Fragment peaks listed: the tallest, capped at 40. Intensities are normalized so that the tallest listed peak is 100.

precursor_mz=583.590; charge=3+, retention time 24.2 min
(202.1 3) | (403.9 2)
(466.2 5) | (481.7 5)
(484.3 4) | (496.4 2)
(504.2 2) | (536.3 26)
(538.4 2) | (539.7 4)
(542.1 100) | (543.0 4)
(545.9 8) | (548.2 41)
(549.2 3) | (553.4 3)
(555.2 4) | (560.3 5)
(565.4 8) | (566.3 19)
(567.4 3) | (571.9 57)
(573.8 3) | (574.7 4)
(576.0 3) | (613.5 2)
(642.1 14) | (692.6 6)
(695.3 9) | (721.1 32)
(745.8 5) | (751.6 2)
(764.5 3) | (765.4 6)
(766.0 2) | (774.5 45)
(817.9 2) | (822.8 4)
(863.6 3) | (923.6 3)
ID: NSGTGC[+57.0215]GH[+15.9949]VGPINC[+57.0215]FR
Conf.: outside chance, 30%
Could also be: NSGTGC[+57.0215]GHVGP[+15.9949]INC[+57.0215]FR (outside chance, 10%)
The fragments leave the site open.
Observed mass: 1747.748 Da
Identified fragments (first sequence):
mz,ion
403.9,y6++
863.6,y7
481.7,y8++
695.3,y12++
745.8,y13++
774.5,y14++
817.9,y15++
202.1,b2

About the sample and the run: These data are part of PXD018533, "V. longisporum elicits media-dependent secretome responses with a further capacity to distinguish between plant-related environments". The biological source of the sample is Verticillium longisporum. Experimental condition: strain: Vl43; material: culture supernatant (exoproteome); medium: simulated xylem medium; time: 4 days in test medium after 4 days pre-culture. Protease: trypsin. The peptide ions were fragmented by CID; the mass spectrometer was LTQ Orbitrap Velos. Fragment masses are of low resolution, good to about 0.5 m/z.